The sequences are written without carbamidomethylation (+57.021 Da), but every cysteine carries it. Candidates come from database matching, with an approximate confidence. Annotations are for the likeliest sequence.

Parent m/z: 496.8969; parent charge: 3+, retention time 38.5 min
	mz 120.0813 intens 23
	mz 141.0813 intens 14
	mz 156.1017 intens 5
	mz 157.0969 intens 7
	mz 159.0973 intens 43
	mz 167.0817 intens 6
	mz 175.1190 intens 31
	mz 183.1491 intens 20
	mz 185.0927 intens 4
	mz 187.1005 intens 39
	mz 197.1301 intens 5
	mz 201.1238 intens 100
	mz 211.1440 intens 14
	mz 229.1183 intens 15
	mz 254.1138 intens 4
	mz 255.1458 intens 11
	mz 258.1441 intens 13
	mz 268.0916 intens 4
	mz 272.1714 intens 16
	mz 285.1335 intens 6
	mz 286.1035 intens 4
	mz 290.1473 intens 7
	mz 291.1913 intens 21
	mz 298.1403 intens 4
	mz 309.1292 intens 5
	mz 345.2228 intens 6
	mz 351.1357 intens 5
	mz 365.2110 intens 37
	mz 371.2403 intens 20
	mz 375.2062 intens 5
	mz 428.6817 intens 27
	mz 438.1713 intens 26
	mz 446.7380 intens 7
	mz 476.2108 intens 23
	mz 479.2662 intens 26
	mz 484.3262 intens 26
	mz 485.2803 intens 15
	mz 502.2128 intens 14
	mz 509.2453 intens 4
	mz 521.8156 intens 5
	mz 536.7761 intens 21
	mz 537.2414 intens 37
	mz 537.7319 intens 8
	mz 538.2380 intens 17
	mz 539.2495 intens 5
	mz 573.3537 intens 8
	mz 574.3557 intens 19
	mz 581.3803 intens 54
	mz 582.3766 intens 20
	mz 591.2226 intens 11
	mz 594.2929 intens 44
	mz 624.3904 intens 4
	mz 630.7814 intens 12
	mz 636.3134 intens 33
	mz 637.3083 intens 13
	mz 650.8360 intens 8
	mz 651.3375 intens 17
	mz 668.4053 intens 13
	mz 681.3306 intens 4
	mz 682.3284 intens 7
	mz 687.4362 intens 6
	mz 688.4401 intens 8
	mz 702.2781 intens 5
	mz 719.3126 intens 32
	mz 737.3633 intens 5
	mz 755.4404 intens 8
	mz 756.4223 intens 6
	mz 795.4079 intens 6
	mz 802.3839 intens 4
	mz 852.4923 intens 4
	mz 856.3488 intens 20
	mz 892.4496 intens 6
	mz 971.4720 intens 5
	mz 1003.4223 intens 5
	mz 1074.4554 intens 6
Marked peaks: a2 at 201.1238, y1 at 175.1190, y7++ at 428.6817, int(HQDG) at 438.1713, y4 at 476.2108, imm F at 120.0813, y7 at 856.3488, b2 at 229.1183, y8++ at 502.2128, int(SVA) at 258.1441, y11++ at 630.7814, y9++ at 537.7319, y2 at 290.1473, y9 at 1074.4554, y6-NH3 at 702.2781, y8 at 1003.4223, b3-H2O at 298.1403
Sequences that fit:
1) DLSVAFHQDGEDR (confidence 0.99)
Calculated mass: 1487.6641 Da
Share of listed intensity explained: 30%
Bonds covered: 7 of 12
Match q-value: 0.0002
Organism: Brucella abortus
Residues the ladder does not order: D1-L2, S3-V4, H7-D9, G10-E11

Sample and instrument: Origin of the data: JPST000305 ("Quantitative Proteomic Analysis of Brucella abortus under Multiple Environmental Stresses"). In terms of species, the sample is from Brucella abortus. Conditions of this sample: strain: 104-M; material: cells. Protein cleavage by trypsin. Spectrometer: Q Exactive.